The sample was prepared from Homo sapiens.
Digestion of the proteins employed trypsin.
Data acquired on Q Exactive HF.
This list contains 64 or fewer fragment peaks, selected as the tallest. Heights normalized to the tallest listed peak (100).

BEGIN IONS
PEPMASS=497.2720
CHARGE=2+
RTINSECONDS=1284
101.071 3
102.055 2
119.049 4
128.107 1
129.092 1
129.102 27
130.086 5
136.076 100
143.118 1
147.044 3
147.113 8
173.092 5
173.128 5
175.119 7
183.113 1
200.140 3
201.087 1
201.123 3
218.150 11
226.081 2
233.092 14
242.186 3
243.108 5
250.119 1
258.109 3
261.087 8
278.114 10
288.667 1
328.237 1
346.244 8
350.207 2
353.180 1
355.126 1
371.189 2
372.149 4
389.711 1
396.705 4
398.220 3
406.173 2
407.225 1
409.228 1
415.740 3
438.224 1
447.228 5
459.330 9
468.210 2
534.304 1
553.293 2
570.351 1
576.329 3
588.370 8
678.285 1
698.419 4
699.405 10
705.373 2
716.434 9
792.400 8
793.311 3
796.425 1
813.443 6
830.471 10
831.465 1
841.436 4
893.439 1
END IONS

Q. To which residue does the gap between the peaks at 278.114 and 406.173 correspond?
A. The spacing comes out at 128.059. That corresponds to glutamine (Q), residue mass 128.059.

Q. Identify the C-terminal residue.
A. That is lysine (K).

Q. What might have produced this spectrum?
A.
#1 YNQELKAK: 0.99

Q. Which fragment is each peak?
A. 147.11 is y1; 218.15 is y2; 346.24 is y3; 459.33 is y4; 588.37 is y5; 716.43 is y6; 830.47 is y7; 415.74 is y7(2+); 278.11 is b2; 406.17 is b3; 129.10 is y1-H2O; 130.09 is y1-NH3; 200.14 is y2-H2O; 201.12 is y2-NH3; 328.24 is y3-H2O; 698.42 is y6-H2O; 699.41 is y6-NH3; 350.21 is y6-NH3(2+); 813.44 is y7-NH3; 407.23 is y7-NH3(2+); 261.09 is b2-NH3; 250.12 is a2; 242.19 is int LK; 243.11 is int NQ; 258.11 is int QE; 372.15 is int NQE; 101.07 is Imm-Q; 102.06 is Imm-E; 136.08 is Imm-Y

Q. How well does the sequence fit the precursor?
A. Calc. m/z 497.2718, error +0.4 ppm.